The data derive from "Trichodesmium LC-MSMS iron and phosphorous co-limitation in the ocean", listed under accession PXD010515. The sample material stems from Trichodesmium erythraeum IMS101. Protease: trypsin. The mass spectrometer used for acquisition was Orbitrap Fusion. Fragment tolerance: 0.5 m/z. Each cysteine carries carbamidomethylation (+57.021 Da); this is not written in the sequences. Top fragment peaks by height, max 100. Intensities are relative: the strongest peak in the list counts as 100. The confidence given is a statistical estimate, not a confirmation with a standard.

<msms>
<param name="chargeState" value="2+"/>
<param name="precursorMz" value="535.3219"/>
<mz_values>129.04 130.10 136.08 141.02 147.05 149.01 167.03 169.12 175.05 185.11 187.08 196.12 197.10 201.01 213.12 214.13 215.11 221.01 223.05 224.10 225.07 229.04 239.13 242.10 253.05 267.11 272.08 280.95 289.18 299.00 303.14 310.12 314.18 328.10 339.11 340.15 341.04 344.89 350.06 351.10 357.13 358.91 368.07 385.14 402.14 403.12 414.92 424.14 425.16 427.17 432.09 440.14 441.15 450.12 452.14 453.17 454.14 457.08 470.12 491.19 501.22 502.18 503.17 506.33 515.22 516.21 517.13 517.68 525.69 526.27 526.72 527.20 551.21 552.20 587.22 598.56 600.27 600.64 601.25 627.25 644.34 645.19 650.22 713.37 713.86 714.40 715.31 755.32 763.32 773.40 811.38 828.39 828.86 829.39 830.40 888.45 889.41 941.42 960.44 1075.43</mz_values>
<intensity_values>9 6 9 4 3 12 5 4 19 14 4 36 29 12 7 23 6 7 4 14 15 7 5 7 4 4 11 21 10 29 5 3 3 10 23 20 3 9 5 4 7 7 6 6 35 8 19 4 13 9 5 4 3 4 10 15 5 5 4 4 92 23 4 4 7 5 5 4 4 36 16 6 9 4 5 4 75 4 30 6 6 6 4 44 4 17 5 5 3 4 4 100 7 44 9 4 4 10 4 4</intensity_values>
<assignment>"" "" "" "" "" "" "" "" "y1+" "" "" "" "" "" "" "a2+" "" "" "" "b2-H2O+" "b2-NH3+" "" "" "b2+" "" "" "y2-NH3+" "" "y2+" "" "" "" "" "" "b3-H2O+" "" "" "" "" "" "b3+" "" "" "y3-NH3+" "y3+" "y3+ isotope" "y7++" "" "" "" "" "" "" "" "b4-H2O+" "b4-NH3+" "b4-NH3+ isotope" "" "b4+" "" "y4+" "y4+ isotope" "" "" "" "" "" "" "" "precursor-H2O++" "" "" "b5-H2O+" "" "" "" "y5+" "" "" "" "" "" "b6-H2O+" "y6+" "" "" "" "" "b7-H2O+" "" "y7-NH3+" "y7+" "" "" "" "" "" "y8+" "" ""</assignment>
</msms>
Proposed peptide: QLDLVVINR
Posterior probability: 0.99
Modified residues: none; Precursor mass error: +0.1 ppm; Explained intensity: 51%; Bond coverage: 8 of 8; Protein match: Na-Ca exchanger/integrin-beta4 (Tery_0666, Q118G9); Location: 474-482; Neutral mass: 1068.629 Da; Residues whose order the peaks leave open: none